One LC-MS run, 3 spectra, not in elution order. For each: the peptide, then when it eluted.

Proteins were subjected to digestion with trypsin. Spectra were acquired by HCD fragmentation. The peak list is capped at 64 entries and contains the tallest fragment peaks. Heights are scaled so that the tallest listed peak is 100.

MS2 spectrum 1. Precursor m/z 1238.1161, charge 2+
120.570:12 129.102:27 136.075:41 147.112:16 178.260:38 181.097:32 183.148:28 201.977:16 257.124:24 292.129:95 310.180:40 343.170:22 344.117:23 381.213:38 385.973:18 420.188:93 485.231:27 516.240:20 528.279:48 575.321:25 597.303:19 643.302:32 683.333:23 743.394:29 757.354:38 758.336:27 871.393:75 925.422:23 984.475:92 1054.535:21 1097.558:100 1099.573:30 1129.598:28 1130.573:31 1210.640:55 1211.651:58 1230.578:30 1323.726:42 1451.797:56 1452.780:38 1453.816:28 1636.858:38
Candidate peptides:
  YQQLNETM[+15.9949]GALLLLNNDFAYK | very high
Assigned peaks:
| m/z | ion |
|---|---|
| 1097.56 | y(9) |
| 292.13 | b(2) |
| 420.19 | b(3) |
| 984.48 | y(8) |
| 871.39 | y(7) |
| 1211.65 | y(10) 13C |
| 1451.80 | y(13) |
| 1210.64 | y(10) |
| 528.28 | y(4) |
| 1323.73 | y(11) |
| 136.08 | imm Y |
| 310.18 | y(2) |
| 757.35 | y(6) |
| 381.21 | y(3) |
| 643.30 | y(5) |
| 129.10 | y(1)-18 |
| 485.23 | QLNE internal |
| 758.34 | b(6)-18 |
| 257.12 | QQ internal |
| 344.12 | NND internal |
| 516.24 | b(4)-17 |
| 597.30 | y(10)-17^2 |
| 147.11 | y(1) |
RT (min): 105.5

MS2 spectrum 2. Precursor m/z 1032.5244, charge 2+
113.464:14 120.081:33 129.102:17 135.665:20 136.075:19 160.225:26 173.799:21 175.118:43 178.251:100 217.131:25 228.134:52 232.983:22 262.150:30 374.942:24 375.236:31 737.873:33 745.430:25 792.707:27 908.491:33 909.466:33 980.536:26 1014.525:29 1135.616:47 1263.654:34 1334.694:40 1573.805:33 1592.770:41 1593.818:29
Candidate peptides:
  LNMLEEAQNLYQELLSR | very high
Assigned peaks:
| m/z | ion |
|---|---|
| 228.13 | b(2) |
| 1135.62 | y(9) |
| 175.12 | y(1) |
| 1592.77 | y(13) |
| 1334.69 | y(11) |
| 1263.65 | y(10) |
| 908.49 | y(7) |
| 375.24 | y(3) |
| 262.15 | y(2) |
| 745.43 | y(6) |
| 136.08 | imm Y |
RT (min): 112.8

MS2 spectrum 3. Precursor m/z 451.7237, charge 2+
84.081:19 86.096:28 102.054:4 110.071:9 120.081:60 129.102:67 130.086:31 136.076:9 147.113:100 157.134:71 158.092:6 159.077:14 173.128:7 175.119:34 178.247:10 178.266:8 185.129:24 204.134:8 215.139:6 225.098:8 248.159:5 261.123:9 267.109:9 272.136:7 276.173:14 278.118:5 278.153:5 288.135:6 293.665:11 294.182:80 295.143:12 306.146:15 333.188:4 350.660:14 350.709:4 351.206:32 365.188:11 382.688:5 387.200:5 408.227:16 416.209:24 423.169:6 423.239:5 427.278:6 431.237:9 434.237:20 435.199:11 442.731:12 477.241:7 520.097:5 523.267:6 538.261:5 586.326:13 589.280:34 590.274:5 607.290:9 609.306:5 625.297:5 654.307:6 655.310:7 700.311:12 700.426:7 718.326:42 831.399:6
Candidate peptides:
  ALEHSSMK | very high
Assigned peaks:
| m/z | ion |
|---|---|
| 147.11 | y(1) |
| 157.13 | a(2) |
| 129.10 | y(1)-18 |
| 718.33 | y(6) |
| 589.28 | y(5) |
| 130.09 | y(1)-17 |
| 86.10 | imm L/I |
| 185.13 | b(2) |
| 416.21 | y(7)^2 |
| 84.08 | imm K-17 |
| 350.66 | y(6)-18^2 |
| 295.14 | y(5)^2 |
| 700.31 | y(6)-18 |
| 365.19 | y(3) |
| 435.20 | y(4)-17 |
| 261.12 | y(2)-17 |
| 267.11 | EH internal |
| 110.07 | imm H |
| 607.29 | b(6)-18 |
| 225.10 | HS internal |
| 831.40 | y(7) |
| 538.26 | b(5) |
| 625.30 | b(6) |
| 278.15 | y(2) |
| 102.05 | imm E |
RT (min): 35.2